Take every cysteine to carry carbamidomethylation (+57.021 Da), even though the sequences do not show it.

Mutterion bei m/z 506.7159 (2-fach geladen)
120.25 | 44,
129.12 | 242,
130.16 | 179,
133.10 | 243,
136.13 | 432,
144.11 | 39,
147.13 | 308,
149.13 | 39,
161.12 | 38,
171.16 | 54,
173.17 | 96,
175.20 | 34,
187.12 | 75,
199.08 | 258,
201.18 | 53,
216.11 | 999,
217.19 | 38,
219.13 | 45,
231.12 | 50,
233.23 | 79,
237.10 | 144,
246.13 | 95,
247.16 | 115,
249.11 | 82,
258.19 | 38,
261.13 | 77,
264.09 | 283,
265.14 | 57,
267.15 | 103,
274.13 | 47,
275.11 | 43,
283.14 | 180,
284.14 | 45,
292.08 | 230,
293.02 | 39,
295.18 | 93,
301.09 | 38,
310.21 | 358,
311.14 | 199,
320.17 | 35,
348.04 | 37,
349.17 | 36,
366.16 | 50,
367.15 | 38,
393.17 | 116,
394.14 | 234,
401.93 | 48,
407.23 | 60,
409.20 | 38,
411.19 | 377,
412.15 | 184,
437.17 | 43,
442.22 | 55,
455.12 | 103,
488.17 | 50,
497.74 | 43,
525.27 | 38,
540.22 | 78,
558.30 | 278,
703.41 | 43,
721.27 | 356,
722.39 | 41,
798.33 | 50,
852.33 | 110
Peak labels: 129.12 y1-H2O, 133.10 a1, 136.13 imm. Y, 147.13 y1, 264.09 a2, 274.13 b2-H2O, 292.08 b2, 310.21 y2, 393.17 y3-H2O, 394.14 y3-NH3, 411.19 y3, 437.17 b3-H2O, 455.12 b3, 497.74 p-H2O++, 540.22 y4-H2O, 558.30 y4, 721.27 y5, 722.39 y5 13C, 852.33 y6
Putative IDs:
#1 CMYFTYK: 99%
Mods: only the fixed ones; Matched intensity: 48%; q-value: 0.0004; Source protein: Elongin-C (ELOC, Q15369); Location: 74-80; Order taken from the database: none

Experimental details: The specimen is from Homo sapiens. The sample: run type: fraction series; strain: HCCLM3; material: cultured cells; health: hepatocellular carcinoma; medium: DMEM with 10% fetal bovine serum; extract: whole-cell lysate tryptic peptides, high-pH reversed-phase fractionated; fraction: 4. The proteins were cleaved with trypsin. Instrument = Q Exactive HF; fragmentation = HCD. Expect fragment mass errors of up to 0.5 m/z.